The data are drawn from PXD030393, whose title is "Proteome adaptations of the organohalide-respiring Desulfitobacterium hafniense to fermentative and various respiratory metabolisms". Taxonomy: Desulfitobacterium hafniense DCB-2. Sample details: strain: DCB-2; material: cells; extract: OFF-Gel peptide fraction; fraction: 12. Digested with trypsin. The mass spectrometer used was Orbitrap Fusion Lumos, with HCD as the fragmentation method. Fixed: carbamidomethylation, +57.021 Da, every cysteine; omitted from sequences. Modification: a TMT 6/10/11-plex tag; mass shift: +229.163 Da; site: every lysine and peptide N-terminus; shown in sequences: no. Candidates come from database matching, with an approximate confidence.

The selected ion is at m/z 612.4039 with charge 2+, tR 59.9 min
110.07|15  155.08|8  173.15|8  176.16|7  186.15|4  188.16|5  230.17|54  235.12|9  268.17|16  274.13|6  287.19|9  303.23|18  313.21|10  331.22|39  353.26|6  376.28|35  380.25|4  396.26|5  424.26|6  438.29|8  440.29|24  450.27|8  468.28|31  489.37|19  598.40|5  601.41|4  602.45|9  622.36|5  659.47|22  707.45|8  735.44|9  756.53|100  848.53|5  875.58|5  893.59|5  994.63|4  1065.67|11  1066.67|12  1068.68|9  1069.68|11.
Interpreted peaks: 376.28 y1 | 489.37 y2 | 602.45 y3 | 659.47 y4 | 756.53 y5 | 893.59 y6 | 331.22 b1 | 468.28 b2 | 622.36 b4 | 735.44 b5 | 848.53 b6 | 450.27 b2-H2O | 303.23 a1 | 440.29 a2 | 707.45 a5 | 155.08 internal PG | 235.12 internal HP | 268.17 internal PGL | 110.07 imm. H | 230.17 whole tag
Proposed peptides:
#1 THPGLIK 99%
Molecular formula: C51[13C]8H100N12[15N]2O13 | Precursor mass error: +10.5 ppm | Explained intensity: 76% | Bond coverage: 6 of 6 | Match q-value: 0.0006 | From protein: Transcription termination/antitermination protein NusA (nusA, B8FR09) | Species: Desulfitobacterium hafniense | Precursor neutral mass: 1222.793 Da